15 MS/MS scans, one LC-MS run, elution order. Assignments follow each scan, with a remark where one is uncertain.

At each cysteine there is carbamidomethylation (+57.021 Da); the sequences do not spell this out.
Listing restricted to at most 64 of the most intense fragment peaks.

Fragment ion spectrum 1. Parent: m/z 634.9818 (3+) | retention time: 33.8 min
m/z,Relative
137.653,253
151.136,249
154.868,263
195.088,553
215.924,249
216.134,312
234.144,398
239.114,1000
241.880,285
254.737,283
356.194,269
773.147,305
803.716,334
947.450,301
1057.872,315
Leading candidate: THEAGDEEPHRTPLVSK
Assignment confidence: tentative
Assigned peaks: 216.13 -> y(2)-H2O, 234.14 -> y(2), 239.11 -> b(2)

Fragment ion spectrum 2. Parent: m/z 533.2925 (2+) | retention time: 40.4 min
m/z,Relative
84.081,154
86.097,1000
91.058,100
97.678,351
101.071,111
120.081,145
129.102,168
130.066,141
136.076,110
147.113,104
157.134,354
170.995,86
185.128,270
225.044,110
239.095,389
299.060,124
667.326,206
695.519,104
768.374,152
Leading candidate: LALTGSSTTSK
Assignment confidence: good
Assigned peaks: 84.08 -> Imm-K-NH3, 86.10 -> Imm-L/I, 129.10 -> y(1)-H2O, 147.11 -> y(1), 157.13 -> a(2), 185.13 -> b(2), 667.33 -> y(7), 768.37 -> y(8)

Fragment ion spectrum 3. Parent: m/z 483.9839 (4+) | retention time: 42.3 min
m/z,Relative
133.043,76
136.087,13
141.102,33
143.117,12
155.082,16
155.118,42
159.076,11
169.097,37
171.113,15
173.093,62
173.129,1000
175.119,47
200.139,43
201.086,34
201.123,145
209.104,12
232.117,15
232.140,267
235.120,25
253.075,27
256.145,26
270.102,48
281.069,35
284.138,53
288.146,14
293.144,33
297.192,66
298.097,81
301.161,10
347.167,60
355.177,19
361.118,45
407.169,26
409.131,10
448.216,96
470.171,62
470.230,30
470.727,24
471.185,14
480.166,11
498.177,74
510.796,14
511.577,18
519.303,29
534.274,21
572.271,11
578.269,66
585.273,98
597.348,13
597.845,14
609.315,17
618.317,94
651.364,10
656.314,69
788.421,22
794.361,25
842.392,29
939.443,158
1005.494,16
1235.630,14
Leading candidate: no peptide assigned

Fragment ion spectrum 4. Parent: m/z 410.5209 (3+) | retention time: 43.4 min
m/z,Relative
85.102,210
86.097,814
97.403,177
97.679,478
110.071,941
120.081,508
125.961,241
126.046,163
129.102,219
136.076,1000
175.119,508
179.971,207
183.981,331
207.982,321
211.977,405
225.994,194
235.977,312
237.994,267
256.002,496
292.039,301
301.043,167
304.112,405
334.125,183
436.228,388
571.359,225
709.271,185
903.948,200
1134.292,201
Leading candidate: NIAHCTDWGR
Assignment confidence: speculative
Assigned peaks: 86.10 -> Imm-L/I, 110.07 -> Imm-H, 175.12 -> y(1), 436.23 -> b(4)

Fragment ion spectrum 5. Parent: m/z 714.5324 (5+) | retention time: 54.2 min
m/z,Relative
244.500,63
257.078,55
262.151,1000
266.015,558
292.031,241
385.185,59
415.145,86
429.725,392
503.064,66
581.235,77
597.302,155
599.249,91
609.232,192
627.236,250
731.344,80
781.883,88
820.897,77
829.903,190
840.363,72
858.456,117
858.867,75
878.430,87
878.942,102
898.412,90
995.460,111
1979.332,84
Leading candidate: unidentified

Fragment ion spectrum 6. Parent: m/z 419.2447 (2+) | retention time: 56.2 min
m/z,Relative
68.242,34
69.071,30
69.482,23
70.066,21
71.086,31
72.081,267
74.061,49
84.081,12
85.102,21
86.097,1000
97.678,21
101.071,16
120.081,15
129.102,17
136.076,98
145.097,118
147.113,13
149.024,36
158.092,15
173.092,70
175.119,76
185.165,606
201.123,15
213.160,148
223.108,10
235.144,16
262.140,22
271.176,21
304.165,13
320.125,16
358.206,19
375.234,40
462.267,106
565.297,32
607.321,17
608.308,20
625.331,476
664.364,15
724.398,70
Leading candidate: no peptide assigned

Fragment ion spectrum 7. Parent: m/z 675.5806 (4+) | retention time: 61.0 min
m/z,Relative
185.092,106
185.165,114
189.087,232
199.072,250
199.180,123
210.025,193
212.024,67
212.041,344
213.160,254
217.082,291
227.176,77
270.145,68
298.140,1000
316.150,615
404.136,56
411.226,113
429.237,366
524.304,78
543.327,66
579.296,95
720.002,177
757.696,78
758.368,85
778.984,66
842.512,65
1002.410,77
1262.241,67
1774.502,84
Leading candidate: DTVLLPSNSDAGKEDGGRGAEAQQQR
Assignment confidence: tentative
Assigned peaks: 185.09 -> internal PS, 185.17 -> internal VL-CO, 189.09 -> a(2), 199.07 -> b(2)-H2O, 199.18 -> internal LL-CO, 213.16 -> internal VL, 217.08 -> b(2), 227.18 -> internal LL, 298.14 -> b(3)-H2O, 316.15 -> b(3), 411.23 -> b(4)-H2O, 429.24 -> b(4), 524.30 -> b(5)-H2O, 579.30 -> y(11)^2, 720.00 -> y(21)^3, 757.70 -> y(22)^3

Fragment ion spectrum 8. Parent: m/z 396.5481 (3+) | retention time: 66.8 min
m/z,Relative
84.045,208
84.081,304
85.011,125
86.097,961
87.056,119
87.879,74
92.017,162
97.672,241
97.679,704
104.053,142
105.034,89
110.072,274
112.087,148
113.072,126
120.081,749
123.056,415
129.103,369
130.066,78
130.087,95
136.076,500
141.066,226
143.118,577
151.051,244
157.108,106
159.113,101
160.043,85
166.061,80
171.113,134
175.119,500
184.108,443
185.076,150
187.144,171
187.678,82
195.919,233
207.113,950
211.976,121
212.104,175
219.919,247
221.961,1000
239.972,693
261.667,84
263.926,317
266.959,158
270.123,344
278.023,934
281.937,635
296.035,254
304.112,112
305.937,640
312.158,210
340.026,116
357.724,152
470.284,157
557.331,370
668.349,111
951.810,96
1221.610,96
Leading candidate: no reliable match

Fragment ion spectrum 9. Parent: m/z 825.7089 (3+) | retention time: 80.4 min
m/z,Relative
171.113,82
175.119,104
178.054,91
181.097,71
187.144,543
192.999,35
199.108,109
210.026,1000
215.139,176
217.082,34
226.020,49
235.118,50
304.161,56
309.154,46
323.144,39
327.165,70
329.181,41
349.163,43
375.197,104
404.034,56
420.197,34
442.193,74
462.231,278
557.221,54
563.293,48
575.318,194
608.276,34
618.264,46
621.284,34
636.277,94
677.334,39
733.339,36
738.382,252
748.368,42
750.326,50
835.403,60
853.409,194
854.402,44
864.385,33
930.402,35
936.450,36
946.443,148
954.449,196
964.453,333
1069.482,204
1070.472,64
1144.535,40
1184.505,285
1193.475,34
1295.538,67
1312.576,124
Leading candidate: unknown
Some peaks fit a peptide that may have been co-isolated: TLNPHNASEPTQDDTDYLSAER [z=3] - 175.12 -> y(1), 215.14 -> b(2), 304.16 -> y(2), 329.18 -> b(3), 375.20 -> y(3), 462.23 -> y(4), 563.29 -> b(5), 575.32 -> y(5), 677.33 -> b(6), 738.38 -> y(6), 835.40 -> b(8), 853.41 -> y(7), 954.45 -> y(8), 964.45 -> b(9), 1069.48 -> y(9), 1184.51 -> y(10)

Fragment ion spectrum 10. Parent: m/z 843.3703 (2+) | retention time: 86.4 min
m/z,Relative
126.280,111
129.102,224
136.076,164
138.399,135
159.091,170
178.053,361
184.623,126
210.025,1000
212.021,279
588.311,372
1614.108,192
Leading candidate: KGQHSHDTDTEDSTK
Assignment confidence: tentative
Assigned peaks: 129.10 -> y(1)-H2O

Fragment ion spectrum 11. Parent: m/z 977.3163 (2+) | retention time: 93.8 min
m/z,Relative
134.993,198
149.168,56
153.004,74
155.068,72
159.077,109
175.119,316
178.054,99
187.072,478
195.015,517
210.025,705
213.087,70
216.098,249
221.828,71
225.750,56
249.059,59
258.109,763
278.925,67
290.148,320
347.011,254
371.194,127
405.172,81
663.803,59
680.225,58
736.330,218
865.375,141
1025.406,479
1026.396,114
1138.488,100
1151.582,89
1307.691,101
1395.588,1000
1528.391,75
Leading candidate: unidentified

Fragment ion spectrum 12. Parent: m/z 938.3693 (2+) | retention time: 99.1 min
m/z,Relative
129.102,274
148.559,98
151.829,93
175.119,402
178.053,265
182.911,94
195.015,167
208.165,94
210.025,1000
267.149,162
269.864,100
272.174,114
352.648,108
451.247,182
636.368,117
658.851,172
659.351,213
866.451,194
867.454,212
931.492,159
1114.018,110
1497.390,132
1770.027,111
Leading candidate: unknown

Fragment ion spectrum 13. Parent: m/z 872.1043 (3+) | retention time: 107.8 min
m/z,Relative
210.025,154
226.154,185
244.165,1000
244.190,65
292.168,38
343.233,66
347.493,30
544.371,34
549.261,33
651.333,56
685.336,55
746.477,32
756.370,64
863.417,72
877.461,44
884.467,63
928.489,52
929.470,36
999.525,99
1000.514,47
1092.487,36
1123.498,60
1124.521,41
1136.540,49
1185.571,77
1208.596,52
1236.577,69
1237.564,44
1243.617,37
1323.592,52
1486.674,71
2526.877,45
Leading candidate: unknown

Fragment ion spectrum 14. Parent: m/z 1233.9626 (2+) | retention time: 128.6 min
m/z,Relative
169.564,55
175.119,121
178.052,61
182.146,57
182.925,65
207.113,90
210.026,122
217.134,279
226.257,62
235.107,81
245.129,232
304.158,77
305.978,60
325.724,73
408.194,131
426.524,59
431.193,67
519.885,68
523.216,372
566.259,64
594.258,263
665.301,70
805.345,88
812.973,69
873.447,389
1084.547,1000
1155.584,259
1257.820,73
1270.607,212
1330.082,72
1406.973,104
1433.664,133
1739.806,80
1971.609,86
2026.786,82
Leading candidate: none found

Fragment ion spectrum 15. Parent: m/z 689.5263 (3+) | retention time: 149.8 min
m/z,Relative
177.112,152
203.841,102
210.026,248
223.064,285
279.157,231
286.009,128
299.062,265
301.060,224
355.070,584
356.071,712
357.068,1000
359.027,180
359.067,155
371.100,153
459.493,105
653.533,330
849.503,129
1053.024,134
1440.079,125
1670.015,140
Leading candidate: no peptide assigned

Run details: The study's record names Leishmania tarentolae and Trypanosoma cruzi cruzi. Proteins were digested with trypsin. Fragmentation by HCD; spectra measured on Q Exactive.